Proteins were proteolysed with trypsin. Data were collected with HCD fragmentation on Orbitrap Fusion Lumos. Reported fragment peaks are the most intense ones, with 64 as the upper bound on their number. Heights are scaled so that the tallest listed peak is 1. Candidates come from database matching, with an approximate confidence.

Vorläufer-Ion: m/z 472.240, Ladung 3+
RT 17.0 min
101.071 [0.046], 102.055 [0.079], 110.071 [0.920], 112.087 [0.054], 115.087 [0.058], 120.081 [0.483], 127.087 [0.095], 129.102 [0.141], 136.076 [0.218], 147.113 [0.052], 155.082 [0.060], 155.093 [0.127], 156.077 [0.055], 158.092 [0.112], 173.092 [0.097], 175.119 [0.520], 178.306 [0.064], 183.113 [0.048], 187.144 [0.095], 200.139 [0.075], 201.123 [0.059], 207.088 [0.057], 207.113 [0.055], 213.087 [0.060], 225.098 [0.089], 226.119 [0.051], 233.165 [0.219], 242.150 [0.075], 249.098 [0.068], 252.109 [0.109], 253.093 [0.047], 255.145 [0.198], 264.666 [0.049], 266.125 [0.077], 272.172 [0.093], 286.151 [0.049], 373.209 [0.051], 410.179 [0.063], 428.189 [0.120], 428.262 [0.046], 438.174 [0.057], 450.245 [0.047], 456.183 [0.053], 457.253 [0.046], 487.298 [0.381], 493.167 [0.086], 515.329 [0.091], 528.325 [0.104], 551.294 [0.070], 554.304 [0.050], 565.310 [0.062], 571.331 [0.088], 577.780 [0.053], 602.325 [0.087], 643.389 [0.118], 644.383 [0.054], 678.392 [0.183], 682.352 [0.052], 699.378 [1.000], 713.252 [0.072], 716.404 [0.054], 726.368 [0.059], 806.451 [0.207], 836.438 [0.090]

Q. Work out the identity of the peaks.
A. y1 +R (175.119), y4 +LAQ (487.298), y5 +D (602.325), y6 +P (699.378), y7 +H (836.438), y11^2 (577.780), y1-NH3 (158.092), y2-NH3 (286.151), y6-NH3 (682.352), a2 (233.165), internal SH-H2O (207.088), internal PD (213.087), internal SH (225.098), imm. Q (101.071), imm. H (110.071), imm. R-NH3 (112.087), imm. F (120.081)

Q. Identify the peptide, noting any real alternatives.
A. IFSGSSHPDLAQR
ID confidence: 99%
Other contenders: n/a

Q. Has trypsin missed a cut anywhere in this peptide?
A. No, none.

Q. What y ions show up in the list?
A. y1, y4, y5, y6, y7 and y11.

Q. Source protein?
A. ribose-phosphate diphosphokinase (O3P69_000617, A0AAW0UVH4), residues 37 to 49.

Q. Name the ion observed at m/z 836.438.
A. m/z 836.438 is assigned as y7, that is, the last 7 residues (HPDLAQR), charge 1+.